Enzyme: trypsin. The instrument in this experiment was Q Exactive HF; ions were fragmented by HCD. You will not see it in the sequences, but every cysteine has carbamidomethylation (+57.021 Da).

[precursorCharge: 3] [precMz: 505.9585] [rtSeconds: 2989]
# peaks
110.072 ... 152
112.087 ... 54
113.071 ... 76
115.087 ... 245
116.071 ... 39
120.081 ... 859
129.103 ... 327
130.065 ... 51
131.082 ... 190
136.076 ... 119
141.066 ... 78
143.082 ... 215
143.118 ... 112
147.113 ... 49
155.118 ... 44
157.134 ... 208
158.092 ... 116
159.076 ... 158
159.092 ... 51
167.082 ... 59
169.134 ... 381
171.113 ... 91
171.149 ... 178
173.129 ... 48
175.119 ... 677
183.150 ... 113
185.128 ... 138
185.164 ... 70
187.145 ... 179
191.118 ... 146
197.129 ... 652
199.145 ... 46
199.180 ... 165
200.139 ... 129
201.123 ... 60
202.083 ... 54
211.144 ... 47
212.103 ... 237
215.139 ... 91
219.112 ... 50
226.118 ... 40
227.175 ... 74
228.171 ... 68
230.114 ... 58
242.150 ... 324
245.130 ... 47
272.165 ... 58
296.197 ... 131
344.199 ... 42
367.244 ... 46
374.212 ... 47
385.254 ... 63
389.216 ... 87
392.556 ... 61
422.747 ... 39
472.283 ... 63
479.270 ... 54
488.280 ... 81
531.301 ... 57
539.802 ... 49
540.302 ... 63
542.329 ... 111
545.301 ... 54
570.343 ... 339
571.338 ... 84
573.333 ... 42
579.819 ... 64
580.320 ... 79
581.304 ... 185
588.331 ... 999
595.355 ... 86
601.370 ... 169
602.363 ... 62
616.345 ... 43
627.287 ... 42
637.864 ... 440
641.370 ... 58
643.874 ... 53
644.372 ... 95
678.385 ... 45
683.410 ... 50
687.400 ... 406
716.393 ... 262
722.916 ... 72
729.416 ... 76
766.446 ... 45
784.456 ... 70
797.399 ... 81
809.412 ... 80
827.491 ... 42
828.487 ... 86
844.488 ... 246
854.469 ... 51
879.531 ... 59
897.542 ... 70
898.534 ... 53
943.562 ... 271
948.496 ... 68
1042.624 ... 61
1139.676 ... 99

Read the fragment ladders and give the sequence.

For precursor m/z 505.9585 and charge 3+: neutral mass 1514.854 Da.

The y ions, taken from the C-terminus, build up from water plus a proton (19.018):
y1 175.119: +156.101 = R
y3 389.216: +214.097 = possibly D + V
y4 488.280: +99.064 = V
y5 601.370: +113.090 = L/I
y6 716.393: +115.023 = D
y7 844.488: +128.095 = K
y8 943.562: +99.074 = V
y9 1042.624: +99.062 = V
y10 1139.676: +97.052 = P
From the final y ion to the whole peptide (MH+): 376.18 = an open gap

b ions: N-terminus first, starting mass one proton (1.007):
b2 159.076: +158.069 = possibly A + S, or G + T
b3 230.114: +71.038 = A

Across the two ladders, b 230.114 to the complement of y 1139.676: 147.08 = F

These steps get as far as (158.069 Da)AFPVVKDLV(214.097 Da)R, leaving the gaps open. Any L could be I.

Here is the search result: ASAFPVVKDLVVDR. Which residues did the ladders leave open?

158.069: AS, 158.069 by calculation
214.097: VD, 214.095 by calculation
The peptide's calculated mass is 1514.846 Da.

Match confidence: very strong
Assigned peaks:
  112.087 R-NH3 immonium
  120.081 F immonium
  131.082 a2
  141.066 b2-H2O
  158.092 y1-NH3
  159.076 b2
  175.119 y1
  212.103 b3-H2O
  230.114 b3
  296.197 int. PVV
  344.199 int. FPV
  389.216 y3
  422.747 y7^2
  472.283 y8^2
  488.280 y4
  570.343 y10^2
  601.370 y5
  643.874 y11^2
  716.393 y6
  722.916 y13^2
  844.488 y7
  943.562 y8
  1042.624 y9
  1139.676 y10